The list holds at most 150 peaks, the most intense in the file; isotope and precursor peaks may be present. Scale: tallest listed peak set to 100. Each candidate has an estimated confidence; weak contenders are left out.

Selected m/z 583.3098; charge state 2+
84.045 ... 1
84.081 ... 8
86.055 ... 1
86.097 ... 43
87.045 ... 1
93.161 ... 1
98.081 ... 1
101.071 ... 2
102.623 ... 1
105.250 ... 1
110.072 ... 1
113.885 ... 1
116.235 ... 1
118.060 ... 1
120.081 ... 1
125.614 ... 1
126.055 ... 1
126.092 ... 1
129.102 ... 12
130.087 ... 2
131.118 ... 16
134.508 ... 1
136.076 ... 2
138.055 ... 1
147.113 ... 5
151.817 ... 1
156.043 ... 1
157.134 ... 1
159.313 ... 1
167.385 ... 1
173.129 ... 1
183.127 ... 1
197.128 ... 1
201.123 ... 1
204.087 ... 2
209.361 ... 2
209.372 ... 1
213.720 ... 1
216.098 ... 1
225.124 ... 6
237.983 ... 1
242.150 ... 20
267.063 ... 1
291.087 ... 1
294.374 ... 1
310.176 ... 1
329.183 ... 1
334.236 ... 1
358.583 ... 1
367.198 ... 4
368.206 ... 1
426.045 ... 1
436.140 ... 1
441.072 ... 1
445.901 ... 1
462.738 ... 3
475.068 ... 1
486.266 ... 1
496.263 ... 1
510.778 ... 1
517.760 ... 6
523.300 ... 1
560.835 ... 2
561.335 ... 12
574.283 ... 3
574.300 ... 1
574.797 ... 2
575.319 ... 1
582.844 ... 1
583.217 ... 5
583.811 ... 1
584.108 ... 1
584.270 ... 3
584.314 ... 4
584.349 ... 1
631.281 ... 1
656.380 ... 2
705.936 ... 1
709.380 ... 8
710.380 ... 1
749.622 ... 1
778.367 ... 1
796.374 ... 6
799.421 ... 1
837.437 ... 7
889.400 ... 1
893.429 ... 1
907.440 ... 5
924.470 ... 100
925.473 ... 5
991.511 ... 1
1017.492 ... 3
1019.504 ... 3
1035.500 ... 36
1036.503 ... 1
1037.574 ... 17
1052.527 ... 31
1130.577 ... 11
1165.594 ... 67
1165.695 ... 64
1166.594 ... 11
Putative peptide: IQSQWRGYK (0.99)
Modified residues: none; Formula: C53H80N16O14; Monoisotopic mass: 1164.6040 Da; Explained intensity: 54%; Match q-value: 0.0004; Source protein: Ras GTPase-activating-like protein IQGAP1 (IQGAP1, P46940); Residues: 782-790
Peak assignments: 147.113 y1+ +K, 310.176 y2+ +Y, 367.198 y3+ +G, 523.300 y4+ +R, 709.380 y5+ +W, 837.437 y6+ +Q, 924.470 y7+ +S, 462.738 y7++, 1052.527 y8+ +Q, 242.150 b2+ +IQ, 329.183 b3+ +S, 799.421 b6+ +QWR, 1019.504 b8+ +GY, 129.102 y1-H2O+, 130.087 y1-NH3+, 907.440 y7-NH3+, 1035.500 y8-NH3+, 517.760 y8-H2O++, 225.124 b2-NH3+, 991.511 a8+, 574.300 prec-H2O++, 574.797 prec-NH3++, 216.098 int. QS, 84.045 imm(Q-NH3), 84.081 imm(K-NH3), 86.097 imm(L/I), 101.071 imm(Q), 136.076 imm(Y), 710.380 y5+ iso1, 925.473 y7+ iso1, 1036.503 y8-NH3+ iso1

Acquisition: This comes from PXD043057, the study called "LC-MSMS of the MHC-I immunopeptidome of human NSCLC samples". The sample material stems from Homo sapiens. Sample details: material: lung tumor tissue; clinical group: non-small cell lung carcinoma; extract: MHC class I immunoprecipitation (W6/32), eluted peptides. No protease step here; the peptides were measured undigested. What were the spectra measured on? orbitrap.